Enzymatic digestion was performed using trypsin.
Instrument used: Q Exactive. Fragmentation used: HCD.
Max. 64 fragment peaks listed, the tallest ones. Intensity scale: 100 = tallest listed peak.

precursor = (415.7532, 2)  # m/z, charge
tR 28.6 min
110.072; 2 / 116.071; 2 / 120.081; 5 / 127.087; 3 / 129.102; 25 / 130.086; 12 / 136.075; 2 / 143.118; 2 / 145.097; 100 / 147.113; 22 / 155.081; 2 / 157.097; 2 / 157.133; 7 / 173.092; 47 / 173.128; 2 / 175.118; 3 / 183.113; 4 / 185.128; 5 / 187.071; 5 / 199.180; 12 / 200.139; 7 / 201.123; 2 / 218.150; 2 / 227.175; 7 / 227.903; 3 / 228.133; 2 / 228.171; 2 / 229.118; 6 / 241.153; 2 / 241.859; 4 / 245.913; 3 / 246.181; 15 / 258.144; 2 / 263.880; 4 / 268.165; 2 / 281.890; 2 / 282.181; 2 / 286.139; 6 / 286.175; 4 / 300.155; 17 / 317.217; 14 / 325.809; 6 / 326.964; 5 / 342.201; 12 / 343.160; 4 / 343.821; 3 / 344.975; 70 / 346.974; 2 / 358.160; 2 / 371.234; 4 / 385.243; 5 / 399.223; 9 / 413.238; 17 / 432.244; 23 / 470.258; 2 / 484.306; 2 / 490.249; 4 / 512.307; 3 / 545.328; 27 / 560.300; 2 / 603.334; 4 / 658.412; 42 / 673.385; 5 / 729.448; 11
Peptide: TALIDAVK 0.99
Modifications: none
Monoisotopic mass: 829.4909 Da
Error: +1.1 ppm
Order taken from the database: none
Explained peaks: {"y1-H2O+": 129.102, "y1-NH3+": 130.086, "a2+": 145.097, "y1+": 147.113, "b2-H2O+": 155.081, "AL-CO internal": 157.133, "b2+": 173.092, "AL internal": 185.128, "DA internal": 187.071, "LI-CO internal": 199.180, "ID-CO internal": 201.123, "LI internal": 227.175, "y2-H2O+": 228.171, "ID internal": 229.118, "y2+": 246.181, "b3-H2O+": 268.165, "DAV internal": 286.139, "b3+": 286.175, "IDA internal": 300.155, "y3+": 317.217, "LID internal": 342.201, "IDAV internal": 399.223, "ALID internal": 413.238, "y4+": 432.244, "y5+": 545.328, "y6+": 658.412, "y7+": 729.448}